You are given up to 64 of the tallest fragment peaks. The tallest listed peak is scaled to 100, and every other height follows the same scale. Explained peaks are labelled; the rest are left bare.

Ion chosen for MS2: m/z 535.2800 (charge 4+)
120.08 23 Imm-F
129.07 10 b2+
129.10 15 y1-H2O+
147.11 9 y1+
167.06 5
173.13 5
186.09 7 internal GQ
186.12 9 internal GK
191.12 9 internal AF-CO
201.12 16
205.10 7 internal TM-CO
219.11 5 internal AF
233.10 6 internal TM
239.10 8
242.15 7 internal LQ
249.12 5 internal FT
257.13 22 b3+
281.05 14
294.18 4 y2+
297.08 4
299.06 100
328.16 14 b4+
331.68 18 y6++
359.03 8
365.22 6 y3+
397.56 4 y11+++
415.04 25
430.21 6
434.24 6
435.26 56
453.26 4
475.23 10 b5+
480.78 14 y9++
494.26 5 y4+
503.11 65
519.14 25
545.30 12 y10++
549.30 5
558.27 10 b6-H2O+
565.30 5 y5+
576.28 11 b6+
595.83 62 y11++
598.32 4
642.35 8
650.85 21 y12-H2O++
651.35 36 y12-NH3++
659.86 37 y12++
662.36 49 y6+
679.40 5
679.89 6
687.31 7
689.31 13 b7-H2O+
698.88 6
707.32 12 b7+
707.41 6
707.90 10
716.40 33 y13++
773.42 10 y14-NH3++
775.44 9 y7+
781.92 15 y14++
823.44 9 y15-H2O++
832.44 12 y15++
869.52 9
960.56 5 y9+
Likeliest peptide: AGQAFTMLQTEGKIPAEAFK
P(correct): 90%
Mods: none
Chemical formula: C96H152N24O29S
Monoisotopic mass: 2137.0878 Da
Protein: Nuclear RNA export factor 2 (NXF2, Q9GZY0)
Residues: 604-623
Observed mass: 2137.091 Da
Order taken from the database: A1-G2, G12-K13

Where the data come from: Sample from Homo sapiens. Cleaved with trypsin. Peptides were fragmented with HCD.